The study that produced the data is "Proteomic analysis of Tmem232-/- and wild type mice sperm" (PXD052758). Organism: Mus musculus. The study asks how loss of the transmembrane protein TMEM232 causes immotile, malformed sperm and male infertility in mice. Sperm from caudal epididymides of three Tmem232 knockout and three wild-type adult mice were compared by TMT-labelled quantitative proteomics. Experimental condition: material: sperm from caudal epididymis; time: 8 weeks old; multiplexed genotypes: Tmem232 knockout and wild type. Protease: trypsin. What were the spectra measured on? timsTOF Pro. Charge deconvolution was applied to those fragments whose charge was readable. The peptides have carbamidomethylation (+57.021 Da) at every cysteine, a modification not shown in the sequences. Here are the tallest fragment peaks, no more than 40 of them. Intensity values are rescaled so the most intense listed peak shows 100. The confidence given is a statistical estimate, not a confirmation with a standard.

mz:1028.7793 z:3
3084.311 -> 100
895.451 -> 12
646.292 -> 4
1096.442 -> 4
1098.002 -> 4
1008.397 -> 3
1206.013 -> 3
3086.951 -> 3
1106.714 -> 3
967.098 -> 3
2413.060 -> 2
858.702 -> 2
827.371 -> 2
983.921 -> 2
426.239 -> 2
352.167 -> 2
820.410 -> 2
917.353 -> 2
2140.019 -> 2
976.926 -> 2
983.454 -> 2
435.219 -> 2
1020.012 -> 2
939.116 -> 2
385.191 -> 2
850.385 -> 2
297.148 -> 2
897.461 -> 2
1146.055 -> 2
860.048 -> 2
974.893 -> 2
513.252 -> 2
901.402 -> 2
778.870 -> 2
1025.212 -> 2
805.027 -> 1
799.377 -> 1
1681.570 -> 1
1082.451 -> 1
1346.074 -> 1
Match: FFTDYGCDIEHGSVCTYHPGAVHCVR (confidence 0.60)
Fragment assignments: 850.385: y15++ | 895.451: y8 | 983.454: y17++ | 1206.013: y21++ | 3084.311: prec